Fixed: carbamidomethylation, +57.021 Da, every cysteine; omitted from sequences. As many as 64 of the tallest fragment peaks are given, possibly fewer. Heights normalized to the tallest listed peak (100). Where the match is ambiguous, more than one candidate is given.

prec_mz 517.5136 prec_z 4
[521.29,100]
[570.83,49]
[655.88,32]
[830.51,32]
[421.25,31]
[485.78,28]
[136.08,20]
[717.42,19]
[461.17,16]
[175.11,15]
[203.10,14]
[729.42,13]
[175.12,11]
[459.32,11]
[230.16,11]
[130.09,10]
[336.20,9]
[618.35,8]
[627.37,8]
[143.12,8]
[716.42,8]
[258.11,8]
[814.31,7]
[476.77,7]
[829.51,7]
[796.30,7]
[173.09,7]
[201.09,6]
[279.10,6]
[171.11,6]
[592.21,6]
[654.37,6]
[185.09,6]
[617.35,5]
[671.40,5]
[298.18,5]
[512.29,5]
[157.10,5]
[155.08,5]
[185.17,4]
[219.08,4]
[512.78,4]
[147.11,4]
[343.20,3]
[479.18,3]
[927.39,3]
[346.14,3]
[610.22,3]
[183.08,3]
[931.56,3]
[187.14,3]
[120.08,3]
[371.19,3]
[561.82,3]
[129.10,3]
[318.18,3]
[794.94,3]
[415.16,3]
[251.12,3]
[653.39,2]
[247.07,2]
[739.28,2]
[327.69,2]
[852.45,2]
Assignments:
175.12	y1
459.32	y3
230.16	y3^2
671.40	y5
336.20	y5^2
421.25	y7^2
485.78	y8^2
521.29	y9^2
570.83	y10^2
627.37	y11^2
655.88	y12^2
729.42	y13^2
794.94	y14^2
852.45	y15^2
201.09	b2
479.18	b4
610.22	b5
814.31	b7
927.39	b8
653.39	y5-H2O
654.37	y5-NH3
327.69	y5-NH3^2
476.77	y8-H2O^2
512.29	y9-H2O^2
512.78	y9-NH3^2
561.82	y10-H2O^2
183.08	b2-H2O
346.14	b3-H2O
461.17	b4-H2O
592.21	b5-H2O
739.28	b6-H2O
796.30	b7-H2O
173.09	a2
143.12	int(GL-CO)
171.11	int(GL)
219.08	int(DM-CO)
247.07	int(DM)
258.11	int(AEG)
279.10	int(YD)
318.18	int(FGL)
371.19	int(AEGL)
120.08	imm. F
136.08	imm. Y
Candidate: EAYDMFGLVAEGLPDKRR
Assignment confidence: confident
Next best: n/a
Calculated monoisotopic mass: 2066.0255 Da
Share of listed intensity explained: 74%
Observed mass: 2066.025 Da
Residues whose order the peaks leave open: E1-A2, G12-L13, P14-D15, K16-R17

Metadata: Organisms in this study: Sulfurospirillum multivorans and Sulfurospirillum cavolei NBRC 109482. Experimental condition: material: cells; extract: crude extract, short SDS gel cleanup. Digestion enzyme: trypsin. Fragment spectra were generated by HCD and measured on Orbitrap Fusion.